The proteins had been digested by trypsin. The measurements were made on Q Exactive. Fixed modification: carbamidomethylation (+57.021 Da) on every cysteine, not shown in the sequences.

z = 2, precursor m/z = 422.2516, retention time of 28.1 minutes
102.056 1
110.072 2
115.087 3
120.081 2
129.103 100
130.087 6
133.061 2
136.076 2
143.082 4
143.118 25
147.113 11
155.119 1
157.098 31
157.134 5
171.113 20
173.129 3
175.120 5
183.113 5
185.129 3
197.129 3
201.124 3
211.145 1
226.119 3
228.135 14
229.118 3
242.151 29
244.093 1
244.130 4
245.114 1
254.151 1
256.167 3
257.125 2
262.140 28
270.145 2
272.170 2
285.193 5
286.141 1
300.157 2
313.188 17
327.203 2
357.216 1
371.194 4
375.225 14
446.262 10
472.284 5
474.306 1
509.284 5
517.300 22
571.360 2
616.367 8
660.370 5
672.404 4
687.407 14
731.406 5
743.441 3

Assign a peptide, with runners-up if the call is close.
1) GVAVAAIDK, 99%

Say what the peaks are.
115.09,int AA-CO
129.10,a2
130.09,y1-NH3
143.08,int AA
143.12,int VA-CO
147.11,y1
157.10,b2
171.11,int VA
201.12,int ID-CO
228.14,b3
229.12,int ID
244.13,y2-H2O
245.11,y2-NH3
256.17,int AAI
262.14,y2
300.16,int AID
313.19,int AVAA
327.20,b4
357.22,y3-H2O
375.23,y3
446.26,y4
517.30,y5
616.37,y6
687.41,y7
Another precursor seems to contribute: IAGEVLSR, charge 2, m/z 422.75; its peaks: y1 175.12, b2 185.13, b3 242.15, b4 371.19, y4 474.31, y6 660.37, y7 731.41